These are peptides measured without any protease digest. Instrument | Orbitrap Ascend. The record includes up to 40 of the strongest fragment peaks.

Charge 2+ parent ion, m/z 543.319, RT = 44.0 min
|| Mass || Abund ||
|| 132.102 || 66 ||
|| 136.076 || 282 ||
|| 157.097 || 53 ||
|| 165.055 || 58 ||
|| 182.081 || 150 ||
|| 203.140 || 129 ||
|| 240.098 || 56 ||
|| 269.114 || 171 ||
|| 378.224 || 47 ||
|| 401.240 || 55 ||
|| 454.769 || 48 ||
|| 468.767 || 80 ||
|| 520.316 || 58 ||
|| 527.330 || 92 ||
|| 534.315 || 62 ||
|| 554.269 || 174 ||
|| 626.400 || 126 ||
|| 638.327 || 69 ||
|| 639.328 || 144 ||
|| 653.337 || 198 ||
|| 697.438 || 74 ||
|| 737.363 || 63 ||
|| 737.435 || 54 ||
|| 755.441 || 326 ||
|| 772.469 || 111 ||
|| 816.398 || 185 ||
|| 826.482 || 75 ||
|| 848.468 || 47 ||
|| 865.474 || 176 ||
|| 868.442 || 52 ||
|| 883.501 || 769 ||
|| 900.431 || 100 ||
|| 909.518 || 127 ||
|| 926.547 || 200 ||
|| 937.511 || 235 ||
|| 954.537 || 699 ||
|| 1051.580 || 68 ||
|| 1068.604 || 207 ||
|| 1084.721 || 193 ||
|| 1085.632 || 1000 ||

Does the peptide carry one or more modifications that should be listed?
No, nothing to report.

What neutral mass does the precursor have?
1084.623 Da = 2 × (m/z − 1.00728).

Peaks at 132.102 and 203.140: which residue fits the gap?
The gap equals 71.038 and corresponds to alanine (A), which has a residue mass of 71.037.

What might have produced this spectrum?
  KRIEVEQAL: very high

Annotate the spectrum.
132.10: y(1) | 203.14: y(2) | 378.22: b(6)++ | 468.77: b(8)-H2O++ | 527.33: b(4) | 534.32: precursor-H2O++ | 626.40: b(5) | 737.44: b(6)-H2O | 755.44: b(6) | 883.50: b(7) | 926.55: a(8) | 937.51: b(8)-NH3 | 954.54: b(8) | 1085.63: precursor

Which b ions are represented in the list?
b4, b5, b6, b7 and b8.